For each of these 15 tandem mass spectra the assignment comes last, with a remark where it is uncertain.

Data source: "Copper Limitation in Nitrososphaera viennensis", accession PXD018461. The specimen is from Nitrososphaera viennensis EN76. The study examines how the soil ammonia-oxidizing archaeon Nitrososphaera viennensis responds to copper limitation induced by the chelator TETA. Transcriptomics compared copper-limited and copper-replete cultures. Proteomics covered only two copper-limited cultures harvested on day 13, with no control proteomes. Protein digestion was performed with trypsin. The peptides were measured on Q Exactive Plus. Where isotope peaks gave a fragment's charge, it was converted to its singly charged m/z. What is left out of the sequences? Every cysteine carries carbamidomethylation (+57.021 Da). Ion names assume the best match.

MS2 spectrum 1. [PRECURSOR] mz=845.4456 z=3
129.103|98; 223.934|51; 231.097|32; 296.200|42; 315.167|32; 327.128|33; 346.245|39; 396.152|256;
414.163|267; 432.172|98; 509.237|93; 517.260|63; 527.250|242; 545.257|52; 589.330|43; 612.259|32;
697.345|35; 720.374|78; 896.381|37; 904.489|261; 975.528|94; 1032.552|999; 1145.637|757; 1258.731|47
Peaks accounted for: -
Sequences that fit: no reliable match

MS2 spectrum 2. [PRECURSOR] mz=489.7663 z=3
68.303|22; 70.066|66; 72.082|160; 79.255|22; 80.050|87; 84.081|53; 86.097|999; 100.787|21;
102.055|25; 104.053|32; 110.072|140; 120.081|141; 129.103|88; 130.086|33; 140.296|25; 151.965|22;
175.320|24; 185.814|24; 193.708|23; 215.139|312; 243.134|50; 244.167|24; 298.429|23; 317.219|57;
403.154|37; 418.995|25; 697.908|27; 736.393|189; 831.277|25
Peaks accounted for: -
Sequences that fit: none found

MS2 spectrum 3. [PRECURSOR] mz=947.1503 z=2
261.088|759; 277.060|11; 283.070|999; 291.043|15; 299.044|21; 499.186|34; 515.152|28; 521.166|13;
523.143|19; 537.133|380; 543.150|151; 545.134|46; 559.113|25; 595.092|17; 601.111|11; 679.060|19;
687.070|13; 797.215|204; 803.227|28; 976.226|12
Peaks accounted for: -
Sequences that fit: unassigned

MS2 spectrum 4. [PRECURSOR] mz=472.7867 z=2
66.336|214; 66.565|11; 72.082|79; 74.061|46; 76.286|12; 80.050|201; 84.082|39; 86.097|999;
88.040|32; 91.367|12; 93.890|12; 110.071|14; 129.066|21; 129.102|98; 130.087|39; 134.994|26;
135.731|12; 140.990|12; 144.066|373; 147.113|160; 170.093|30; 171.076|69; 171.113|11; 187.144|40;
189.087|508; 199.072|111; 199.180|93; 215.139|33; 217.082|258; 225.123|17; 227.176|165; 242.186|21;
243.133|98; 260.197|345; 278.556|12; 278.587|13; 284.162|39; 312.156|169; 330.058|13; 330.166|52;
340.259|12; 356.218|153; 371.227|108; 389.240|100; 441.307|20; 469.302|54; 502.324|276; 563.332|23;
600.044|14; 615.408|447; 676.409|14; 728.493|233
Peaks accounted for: -
Sequences that fit: unassigned

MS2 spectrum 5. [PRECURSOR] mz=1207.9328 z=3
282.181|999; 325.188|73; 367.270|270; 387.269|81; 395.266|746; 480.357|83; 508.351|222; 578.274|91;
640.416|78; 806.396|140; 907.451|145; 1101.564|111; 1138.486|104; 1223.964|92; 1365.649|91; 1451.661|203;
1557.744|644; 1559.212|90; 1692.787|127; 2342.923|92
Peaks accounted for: -
Sequences that fit: not identified

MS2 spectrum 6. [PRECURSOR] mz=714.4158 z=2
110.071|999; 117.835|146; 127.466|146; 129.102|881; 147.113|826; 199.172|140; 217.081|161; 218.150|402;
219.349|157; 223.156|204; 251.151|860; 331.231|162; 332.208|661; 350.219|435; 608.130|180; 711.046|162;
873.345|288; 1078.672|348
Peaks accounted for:
147.113: y1
218.150: y2
331.231: y3
217.081: b2
129.102: y1-H2O
Sequences that fit:
- TDISTNRPIVLAK, moderate, 70%

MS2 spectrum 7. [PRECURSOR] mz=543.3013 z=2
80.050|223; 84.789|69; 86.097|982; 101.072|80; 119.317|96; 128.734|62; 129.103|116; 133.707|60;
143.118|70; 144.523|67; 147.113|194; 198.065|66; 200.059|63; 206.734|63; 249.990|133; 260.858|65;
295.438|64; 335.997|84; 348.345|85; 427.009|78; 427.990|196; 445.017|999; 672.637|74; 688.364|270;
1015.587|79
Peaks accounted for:
147.113: y1
688.364: y6
129.103: a2
86.097: immonium L/I
101.072: immonium Q
Sequences that fit:
- VGLQNEAQVK, weak, 60%

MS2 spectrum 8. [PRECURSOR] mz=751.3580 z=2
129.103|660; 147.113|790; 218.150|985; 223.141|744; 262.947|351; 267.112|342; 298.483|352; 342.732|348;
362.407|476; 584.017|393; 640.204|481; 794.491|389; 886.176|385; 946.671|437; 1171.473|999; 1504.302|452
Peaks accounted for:
147.113: y1
218.150: y2
1171.473: b9
129.103: y1-H2O
267.112: a2
Sequences that fit:
- MYRFDQNSEIAK, strong, 85%

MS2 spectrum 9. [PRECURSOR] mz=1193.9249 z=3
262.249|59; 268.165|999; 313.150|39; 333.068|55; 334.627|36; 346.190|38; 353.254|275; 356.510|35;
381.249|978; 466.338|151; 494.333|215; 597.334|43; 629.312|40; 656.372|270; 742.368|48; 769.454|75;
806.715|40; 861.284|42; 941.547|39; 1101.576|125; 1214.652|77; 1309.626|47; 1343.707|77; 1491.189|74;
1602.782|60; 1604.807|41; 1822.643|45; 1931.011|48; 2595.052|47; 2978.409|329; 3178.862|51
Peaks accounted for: -
Sequences that fit: no confident match

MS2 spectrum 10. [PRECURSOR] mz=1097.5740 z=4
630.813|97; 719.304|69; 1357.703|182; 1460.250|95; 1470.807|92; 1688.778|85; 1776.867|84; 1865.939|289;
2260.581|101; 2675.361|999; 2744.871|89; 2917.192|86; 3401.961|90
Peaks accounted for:
2675.361: y25
1357.703: b12
1470.807: b13
Sequences that fit:
- VLETIKDDLACVIIEPVLGGAGCVPPAKGYLEGLQEFCKK, weak, 60%

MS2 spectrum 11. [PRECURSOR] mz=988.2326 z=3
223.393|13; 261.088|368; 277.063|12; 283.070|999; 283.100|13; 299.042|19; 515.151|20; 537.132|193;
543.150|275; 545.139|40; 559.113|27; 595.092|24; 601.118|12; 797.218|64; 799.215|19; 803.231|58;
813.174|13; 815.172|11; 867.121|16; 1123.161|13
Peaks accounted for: -
Sequences that fit: unassigned

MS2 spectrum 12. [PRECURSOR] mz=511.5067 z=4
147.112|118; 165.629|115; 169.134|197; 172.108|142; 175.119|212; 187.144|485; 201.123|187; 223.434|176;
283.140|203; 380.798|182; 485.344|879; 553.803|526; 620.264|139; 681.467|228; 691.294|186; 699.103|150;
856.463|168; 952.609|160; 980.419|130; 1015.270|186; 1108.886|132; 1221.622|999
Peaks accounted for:
175.119: y1
553.803: y9++
1221.622: y10
620.264: b5-H2O
691.294: b6-H2O
Sequences that fit:
- EFHSHAIDFLDETAVRR, weak, 60%

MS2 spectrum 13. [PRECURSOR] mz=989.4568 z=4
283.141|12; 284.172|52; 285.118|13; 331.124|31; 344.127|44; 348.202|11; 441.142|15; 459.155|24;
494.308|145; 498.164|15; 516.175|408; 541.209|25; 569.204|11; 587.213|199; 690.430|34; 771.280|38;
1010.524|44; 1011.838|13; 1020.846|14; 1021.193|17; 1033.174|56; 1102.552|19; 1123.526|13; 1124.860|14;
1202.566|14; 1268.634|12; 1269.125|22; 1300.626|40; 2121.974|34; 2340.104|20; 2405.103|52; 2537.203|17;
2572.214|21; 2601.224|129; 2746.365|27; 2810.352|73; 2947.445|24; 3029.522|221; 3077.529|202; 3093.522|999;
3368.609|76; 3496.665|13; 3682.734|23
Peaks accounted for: -
Sequences that fit: unassigned

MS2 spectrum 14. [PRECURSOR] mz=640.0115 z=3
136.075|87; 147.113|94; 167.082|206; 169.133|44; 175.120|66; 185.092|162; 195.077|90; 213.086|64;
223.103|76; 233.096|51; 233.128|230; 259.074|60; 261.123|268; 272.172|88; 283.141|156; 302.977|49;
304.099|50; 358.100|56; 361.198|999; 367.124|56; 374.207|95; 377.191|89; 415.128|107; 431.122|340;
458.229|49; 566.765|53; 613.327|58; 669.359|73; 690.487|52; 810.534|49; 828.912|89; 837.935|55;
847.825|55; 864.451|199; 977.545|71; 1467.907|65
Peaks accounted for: -
Sequences that fit: none found

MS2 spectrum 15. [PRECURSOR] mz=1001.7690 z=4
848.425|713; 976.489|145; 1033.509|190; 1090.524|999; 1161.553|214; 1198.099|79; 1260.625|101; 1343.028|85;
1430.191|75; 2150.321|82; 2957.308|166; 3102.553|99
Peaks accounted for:
848.425: y8
976.489: y10
1033.509: y11
1090.524: y12
1161.553: y13
1260.625: y14
Sequences that fit:
- [Acetyl]-VVDEADRSVHDALMVAKDVLEKPAIVAGGGAPEAYAAAR, weak, 55%